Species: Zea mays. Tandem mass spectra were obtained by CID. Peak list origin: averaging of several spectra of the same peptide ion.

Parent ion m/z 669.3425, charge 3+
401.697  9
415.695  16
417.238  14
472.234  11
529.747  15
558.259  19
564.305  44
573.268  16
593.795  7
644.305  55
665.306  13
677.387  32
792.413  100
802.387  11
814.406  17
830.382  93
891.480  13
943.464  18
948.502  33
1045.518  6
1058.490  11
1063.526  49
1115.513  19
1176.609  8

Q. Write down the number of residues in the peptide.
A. 17 amino acid residues.

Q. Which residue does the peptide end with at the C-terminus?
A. Arginine [R].

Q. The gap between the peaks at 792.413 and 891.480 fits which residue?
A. The observed gap, 99.067, agrees with the residue mass of valine (V), 99.068.

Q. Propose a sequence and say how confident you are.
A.
* RPFGDAWLDGVDLFLER (prob. 0.99)

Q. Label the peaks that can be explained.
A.
ion	m/z
y6	792.413
b7	830.382
b6	644.305
y9	1063.526
y4	564.305
y8	948.502
y5	677.387
b10	1115.513
b10²⁺	558.259
b8	943.464
b7²⁺	415.695
b5	573.268
b9²⁺	529.747
y3	417.238
y7	891.480
b12²⁺	665.306
a7	802.387
b9	1058.490
b8²⁺	472.234
y10	1176.609
y9-H2O	1045.518